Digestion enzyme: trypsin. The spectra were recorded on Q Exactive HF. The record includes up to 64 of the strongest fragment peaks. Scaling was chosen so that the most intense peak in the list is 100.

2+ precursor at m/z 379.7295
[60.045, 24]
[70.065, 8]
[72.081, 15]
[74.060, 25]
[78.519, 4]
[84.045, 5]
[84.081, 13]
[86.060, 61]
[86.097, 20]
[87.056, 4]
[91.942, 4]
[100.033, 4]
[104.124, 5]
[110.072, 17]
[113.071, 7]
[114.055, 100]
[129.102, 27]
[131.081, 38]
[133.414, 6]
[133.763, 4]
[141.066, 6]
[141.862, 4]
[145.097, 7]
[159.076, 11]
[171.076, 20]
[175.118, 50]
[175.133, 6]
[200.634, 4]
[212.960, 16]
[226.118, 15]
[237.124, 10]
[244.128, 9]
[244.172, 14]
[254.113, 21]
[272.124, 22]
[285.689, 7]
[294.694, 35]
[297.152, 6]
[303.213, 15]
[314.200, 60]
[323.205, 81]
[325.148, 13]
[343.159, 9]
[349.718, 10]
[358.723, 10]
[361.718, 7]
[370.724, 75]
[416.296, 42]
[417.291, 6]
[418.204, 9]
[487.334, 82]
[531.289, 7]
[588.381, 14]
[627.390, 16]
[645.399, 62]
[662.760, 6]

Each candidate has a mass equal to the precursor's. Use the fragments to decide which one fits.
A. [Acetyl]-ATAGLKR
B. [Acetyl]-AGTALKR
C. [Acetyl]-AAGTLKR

Choose B, [Acetyl]-AGTALKR.

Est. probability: 99%
Peak annotations: T immonium (74.060), K-NH3 immonium (84.081), a1 (86.060), L/I immonium (86.097), b1 (114.055), int. GT-CO (131.081), int. GT-H2O (141.066), int. GT (159.076), b2 (171.076), y1 (175.118), a3 (244.128), y4^2 (244.172), b3-H2O (254.113), b3 (272.124), y5-H2O^2 (285.689), y5^2 (294.694), y2 (303.213), y6-H2O^2 (314.200), y6^2 (323.205), b4-H2O (325.148), b4 (343.159), parent-H2O^2 (370.724), y3 (416.296), y4 (487.334), y5 (588.381), y6-H2O (627.390), y6 (645.399)